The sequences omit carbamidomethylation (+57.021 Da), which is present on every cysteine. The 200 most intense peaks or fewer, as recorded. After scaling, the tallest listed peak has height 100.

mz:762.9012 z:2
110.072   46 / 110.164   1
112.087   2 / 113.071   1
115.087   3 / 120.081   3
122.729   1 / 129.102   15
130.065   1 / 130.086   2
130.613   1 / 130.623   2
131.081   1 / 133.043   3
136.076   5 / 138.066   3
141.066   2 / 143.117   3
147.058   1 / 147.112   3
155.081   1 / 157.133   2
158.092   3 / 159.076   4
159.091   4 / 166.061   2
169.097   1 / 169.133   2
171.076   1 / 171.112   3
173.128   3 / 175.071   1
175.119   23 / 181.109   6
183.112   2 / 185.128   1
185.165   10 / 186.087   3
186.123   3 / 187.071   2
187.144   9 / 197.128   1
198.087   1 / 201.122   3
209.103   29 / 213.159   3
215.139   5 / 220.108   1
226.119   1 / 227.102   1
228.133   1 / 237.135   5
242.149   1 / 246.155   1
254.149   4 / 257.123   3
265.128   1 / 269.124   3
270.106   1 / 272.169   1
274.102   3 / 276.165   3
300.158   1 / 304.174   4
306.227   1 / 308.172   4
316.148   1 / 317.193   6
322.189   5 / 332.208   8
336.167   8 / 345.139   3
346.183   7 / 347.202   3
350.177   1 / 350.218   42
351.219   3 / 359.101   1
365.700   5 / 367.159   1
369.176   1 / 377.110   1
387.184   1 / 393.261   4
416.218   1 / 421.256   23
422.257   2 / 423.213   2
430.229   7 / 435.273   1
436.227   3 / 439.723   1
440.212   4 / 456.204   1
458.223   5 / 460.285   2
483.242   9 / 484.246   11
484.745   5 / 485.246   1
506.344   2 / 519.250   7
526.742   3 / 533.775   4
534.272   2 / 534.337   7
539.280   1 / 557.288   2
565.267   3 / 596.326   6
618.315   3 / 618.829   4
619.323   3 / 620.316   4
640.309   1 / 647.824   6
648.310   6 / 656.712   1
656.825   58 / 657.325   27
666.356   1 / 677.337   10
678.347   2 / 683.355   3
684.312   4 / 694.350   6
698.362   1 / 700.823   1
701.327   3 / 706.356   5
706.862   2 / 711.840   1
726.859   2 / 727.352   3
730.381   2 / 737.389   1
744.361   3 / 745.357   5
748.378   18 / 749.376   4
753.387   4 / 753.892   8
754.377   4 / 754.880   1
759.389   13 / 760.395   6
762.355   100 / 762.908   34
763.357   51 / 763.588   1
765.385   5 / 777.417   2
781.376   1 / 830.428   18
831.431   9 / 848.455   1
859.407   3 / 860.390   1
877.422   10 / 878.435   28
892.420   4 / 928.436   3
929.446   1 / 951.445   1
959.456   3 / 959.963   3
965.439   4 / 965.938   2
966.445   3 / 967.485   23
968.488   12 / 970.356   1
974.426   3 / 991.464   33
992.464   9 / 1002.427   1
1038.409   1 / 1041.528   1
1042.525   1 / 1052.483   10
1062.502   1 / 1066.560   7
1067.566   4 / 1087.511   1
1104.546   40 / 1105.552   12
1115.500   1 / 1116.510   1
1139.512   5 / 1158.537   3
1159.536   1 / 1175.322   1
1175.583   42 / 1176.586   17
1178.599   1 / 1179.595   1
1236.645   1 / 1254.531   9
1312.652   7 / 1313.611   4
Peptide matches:
1. LVHALNEAGCLATR | very strong, 99%
Calculated mass: 1523.7878 Da
Bond coverage: 13 of 13
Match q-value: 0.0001
Neutral mass: 1523.788 Da
Residues whose order the peaks leave open: none
Annotation: Imm-H at 110.072 | Imm-R-NH3 at 112.087 | Imm-C(cam) at 133.043 | internal AL-CO at 157.133 | y1-NH3 at 158.092 | y1 at 175.119 | internal HA-CO at 181.109 | internal AL at 185.128 | a2 at 185.165 | internal HA at 209.103 | b2 at 213.159 | internal LN at 228.133 | internal VH at 237.135 | y2 at 276.165 | internal VHA at 308.172 | internal HAL at 322.189 | b3-H2O at 332.208 | y3 at 347.202 | b3 at 350.218 | b3 M+1 at 351.219 | a4 at 393.261 | b8-NH3++ at 416.218 | b4 at 421.256 | b4 M+1 at 422.257 | internal HALN at 436.227 | y4 at 460.285 | a5 at 506.344 | b5 at 534.337 | y5 at 620.316 | y12-H2O++ at 647.824 | y12-NH3++ at 648.310 | y12++ at 656.825 | y12++ M+1 at 657.325 | y6 at 677.337 | y6 M+1 at 678.347 | y13++ at 706.356 | y13++ M+1 at 706.862 | y7 at 748.378 | y7 M+1 at 749.376 | precursor-H2O++ at 753.892 | precursor-NH3++ at 754.377 | precursor-NH3++ M+1 at 754.880 | b7 at 777.417 | b8 at 848.455 | y8-H2O at 859.407 | y8-NH3 at 860.390 | y8 at 877.422 | y9-NH3 at 974.426 | y9 at 991.464 | y9 M+1 at 992.464 | y10-NH3 at 1087.511 | y10 at 1104.546 | y10 M+1 at 1105.552 | y11-NH3 at 1158.537 | y11-NH3 M+1 at 1159.536 | y11 at 1175.583 | y11 M+1 at 1176.586 | b11 at 1178.599 | b11 M+1 at 1179.595 | y12 at 1312.652

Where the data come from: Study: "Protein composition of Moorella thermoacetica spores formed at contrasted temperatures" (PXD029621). The analysed material came from Moorella thermoacetica ATCC 39073. Proteolytic enzyme: trypsin. The peptide ions were fragmented by HCD; the mass spectrometer was Exactive Plus.